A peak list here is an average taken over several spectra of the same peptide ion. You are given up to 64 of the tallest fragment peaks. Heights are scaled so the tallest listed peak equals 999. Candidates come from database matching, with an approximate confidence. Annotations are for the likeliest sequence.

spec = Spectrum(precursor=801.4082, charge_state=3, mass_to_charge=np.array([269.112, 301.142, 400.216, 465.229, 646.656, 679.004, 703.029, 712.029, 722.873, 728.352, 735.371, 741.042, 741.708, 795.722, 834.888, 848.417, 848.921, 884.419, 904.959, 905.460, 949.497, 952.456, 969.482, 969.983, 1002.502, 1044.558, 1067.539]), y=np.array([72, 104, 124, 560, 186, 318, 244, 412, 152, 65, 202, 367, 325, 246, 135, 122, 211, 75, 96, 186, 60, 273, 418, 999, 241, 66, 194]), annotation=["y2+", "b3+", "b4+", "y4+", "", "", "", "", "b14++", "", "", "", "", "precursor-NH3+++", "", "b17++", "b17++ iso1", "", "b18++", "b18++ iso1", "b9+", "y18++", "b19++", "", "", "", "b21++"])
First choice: SVNVVHVVDTTGVHGGHIEPVSY - highly likely, 90%
Chemical formula: C106H164N30O34
Calculated mass: 2401.2026 Da
Matched intensity: 44%
Bonds covered: 9 of 22

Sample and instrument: Species: Zea mays. Fragmented using CID.